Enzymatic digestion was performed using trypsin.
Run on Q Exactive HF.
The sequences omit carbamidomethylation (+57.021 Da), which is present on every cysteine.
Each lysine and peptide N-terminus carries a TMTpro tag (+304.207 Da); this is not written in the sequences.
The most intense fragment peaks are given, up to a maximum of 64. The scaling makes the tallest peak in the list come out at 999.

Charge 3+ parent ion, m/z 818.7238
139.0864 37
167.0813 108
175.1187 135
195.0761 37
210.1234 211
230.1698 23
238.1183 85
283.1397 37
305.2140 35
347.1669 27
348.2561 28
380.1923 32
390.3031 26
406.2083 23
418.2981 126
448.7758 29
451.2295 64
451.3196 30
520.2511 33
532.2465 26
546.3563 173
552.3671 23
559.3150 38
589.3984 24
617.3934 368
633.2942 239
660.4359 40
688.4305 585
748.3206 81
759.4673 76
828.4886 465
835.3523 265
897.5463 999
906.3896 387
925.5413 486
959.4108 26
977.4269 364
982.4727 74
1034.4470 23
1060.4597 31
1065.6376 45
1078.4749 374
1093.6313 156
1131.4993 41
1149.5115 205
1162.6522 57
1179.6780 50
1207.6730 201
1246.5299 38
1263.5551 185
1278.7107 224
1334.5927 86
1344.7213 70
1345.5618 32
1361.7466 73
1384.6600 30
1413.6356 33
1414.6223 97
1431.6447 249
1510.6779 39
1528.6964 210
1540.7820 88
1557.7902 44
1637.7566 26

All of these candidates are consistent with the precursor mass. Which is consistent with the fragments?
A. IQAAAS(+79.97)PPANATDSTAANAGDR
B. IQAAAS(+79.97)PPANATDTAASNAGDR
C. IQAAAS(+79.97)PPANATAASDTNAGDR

C, which is IQAAAS(+79.97)PPANATAASDTNAGDR.

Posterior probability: 99%
Peak identities:
175.1187 y1
283.1397 internal-PAN
305.2140 whole tag
347.1669 y3
380.1923 internal-PPAN
390.3031 a1
418.2981 b1
451.2295 internal-PPANA
532.2465 y5
546.3563 b2
589.3984 a3
617.3934 b3
633.2942 y6
660.4359 a4
688.4305 b4
748.3206 y7
759.4673 b5
828.4886 b6-H3PO4
835.3523 y8
906.3896 y9
925.5413 b7-H3PO4
959.4108 y10-H2O
977.4269 y10
1060.4597 y11-H2O
1078.4749 y11
1093.6313 b9-H3PO4
1131.4993 y12-H2O
1149.5115 y12
1207.6730 b10-H3PO4
1246.5299 y13-NH3
1263.5551 y13
1278.7107 b11-H3PO4
1334.5927 y14
1413.6356 y15-H2O
1414.6223 y15-NH3
1431.6447 y15
1510.6779 y16-H2O
1528.6964 y16